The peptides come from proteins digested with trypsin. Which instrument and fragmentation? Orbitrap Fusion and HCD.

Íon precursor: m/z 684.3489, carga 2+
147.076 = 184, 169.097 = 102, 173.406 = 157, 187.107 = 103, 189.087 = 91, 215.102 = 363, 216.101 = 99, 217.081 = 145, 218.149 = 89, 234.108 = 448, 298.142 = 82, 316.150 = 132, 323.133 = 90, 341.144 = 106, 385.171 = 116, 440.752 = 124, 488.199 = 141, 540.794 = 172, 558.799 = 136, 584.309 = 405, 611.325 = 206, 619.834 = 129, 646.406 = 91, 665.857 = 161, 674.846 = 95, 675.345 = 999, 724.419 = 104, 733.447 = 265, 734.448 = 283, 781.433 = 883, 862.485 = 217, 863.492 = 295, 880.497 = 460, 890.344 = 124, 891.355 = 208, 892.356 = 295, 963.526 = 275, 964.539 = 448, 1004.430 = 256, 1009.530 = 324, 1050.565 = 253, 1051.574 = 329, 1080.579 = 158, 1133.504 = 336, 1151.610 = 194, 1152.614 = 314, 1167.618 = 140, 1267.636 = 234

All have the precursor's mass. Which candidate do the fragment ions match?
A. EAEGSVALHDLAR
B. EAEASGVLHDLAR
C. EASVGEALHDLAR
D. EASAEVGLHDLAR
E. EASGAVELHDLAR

D, that is, EASAEVGLHDLAR. Series b and y, matched ions: 5 for A, 8 for B, 7 for C, 12 for D and 7 for E.

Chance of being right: 99%
Peak assignments: 675.345 (parent-H2O++), 781.433 (y7), 880.497 (y8), 584.309 (y11++), 1009.530 (y9), 862.485 (y8-H2O), 611.325 (y5), 540.794 (y10++), 1080.579 (y10), 488.199 (b5), 1167.618 (y11), 619.834 (y12++), 440.752 (y8++), 341.144 (b4-H2O), 724.419 (y6)